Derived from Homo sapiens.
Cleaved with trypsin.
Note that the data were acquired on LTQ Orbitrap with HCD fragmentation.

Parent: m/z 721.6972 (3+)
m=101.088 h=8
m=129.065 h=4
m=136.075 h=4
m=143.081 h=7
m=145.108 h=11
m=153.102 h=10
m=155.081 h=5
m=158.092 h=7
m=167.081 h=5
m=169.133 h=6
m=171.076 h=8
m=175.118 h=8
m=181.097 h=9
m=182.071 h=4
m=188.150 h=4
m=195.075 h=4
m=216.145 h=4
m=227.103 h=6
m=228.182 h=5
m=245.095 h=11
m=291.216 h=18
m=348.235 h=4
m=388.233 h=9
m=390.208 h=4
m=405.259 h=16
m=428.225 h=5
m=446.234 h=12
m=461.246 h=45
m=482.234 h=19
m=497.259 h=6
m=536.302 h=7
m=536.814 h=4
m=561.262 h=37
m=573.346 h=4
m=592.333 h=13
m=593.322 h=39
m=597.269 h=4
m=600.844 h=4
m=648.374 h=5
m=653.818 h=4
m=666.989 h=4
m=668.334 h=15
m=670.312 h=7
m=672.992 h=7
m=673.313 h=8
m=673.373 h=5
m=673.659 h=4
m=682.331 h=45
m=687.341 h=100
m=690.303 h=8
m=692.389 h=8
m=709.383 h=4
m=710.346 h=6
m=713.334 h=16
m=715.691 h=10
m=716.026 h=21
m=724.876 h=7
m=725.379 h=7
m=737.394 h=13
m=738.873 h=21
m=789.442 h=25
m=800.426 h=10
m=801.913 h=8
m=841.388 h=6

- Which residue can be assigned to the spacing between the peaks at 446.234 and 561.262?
  Gap: 115.028 | Match: aspartate (D) | Residue mass: 115.027

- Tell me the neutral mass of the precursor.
  Applying (m/z − 1.00728) × 3 yields 2162.070 Da.

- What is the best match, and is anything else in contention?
  - (+144.10)-ATEDEGSEQK(+144.10)IPEATNR, 0.99

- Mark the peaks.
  {"y1 +R": 175.12, "y3 +TN": 390.21, "y4 +A": 461.25, "y6 +PE": 687.34, "y7 +I": 800.43, "y8++ +K(+144.10)": 536.81, "y9++ +Q": 600.84, "y12++ +GSE": 737.39, "y13++ +E": 801.91, "b1 +(+144.10)-A": 216.15, "b3 +TE": 446.23, "b4 +D": 561.26, "b5 +E": 690.30, "b10++": 682.33, "b11++ +I": 738.87, "y1-NH3": 158.09, "y6-NH3": 670.31, "y9-NH3++": 592.33, "b3-H2O": 428.23, "a1": 188.15, "parent-H2O+++": 715.69, "parent-NH3+++": 716.03, "internal PE": 227.10, "cleaved tag": 145.11}